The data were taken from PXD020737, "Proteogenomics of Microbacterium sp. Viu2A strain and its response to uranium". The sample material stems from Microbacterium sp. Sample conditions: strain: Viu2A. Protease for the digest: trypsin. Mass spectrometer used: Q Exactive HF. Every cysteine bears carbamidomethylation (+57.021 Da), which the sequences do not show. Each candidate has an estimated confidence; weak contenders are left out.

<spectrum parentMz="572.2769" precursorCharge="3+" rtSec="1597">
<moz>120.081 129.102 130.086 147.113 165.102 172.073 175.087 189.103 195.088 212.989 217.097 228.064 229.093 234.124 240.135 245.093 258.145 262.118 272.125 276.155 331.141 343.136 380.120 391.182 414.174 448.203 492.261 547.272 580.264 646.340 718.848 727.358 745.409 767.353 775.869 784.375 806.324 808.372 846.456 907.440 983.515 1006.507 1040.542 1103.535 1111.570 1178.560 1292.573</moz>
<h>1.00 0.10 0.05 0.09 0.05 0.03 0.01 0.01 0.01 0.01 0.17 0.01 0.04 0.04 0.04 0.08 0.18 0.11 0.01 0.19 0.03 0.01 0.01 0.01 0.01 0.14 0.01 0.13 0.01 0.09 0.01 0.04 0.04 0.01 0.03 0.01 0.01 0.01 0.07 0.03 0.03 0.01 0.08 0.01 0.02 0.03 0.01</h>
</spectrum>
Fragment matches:
- y(1), 147.11
- y(2), 276.16
- y(3), 391.18
- y(4), 448.20
- y(5), 547.27
- y(6), 646.34
- y(7), 745.41
- y(8), 846.46
- y(9), 983.52
- y(9)^2+, 492.26
- y(10), 1040.54
- y(11), 1111.57
- y(15)^2+, 727.36
- y(16)^2+, 784.38
- b(2), 262.12
- y(1)-H2O, 129.10
- y(1)-NH3, 130.09
- y(2)-H2O, 258.15
- y(15)-NH3^2+, 718.85
- y(16)-NH3^2+, 775.87
- b(2)-NH3, 245.09
- a(2), 234.12
- int(NG), 172.07
- int(GH), 195.09
- int(NN), 229.09
- int(VGD), 272.13
- int(NGGN), 343.14
- Imm-F, 120.08
Rank 1: FNGGNNAGHTVVVGDEK
Certainty: 99%
Molecular formula: C72H111N23O26 | Mass error: +1.1 ppm | Share of listed intensity explained: 85% | Bonds covered: 13 of 16 | Measured neutral mass: 1713.809 Da